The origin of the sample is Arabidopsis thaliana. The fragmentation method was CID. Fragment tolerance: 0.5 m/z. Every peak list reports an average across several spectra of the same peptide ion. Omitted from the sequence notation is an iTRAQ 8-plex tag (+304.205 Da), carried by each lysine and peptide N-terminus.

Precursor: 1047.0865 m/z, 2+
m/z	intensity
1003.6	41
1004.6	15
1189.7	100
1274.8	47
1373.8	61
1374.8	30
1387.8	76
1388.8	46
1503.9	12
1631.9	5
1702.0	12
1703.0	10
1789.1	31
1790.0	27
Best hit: SAQDIALADLAPTHPIR (strong)
Molecular formula: C85[13C]7H153N26[15N]O28
Annotated peaks: [(1003.6, "b7"), (1004.6, "b7 isotope"), (1189.7, "b9"), (1274.8, "y12"), (1373.8, "b11"), (1374.8, "b11 isotope"), (1387.8, "y13"), (1388.8, "y13 isotope"), (1702.0, "y16"), (1703.0, "y16 isotope")]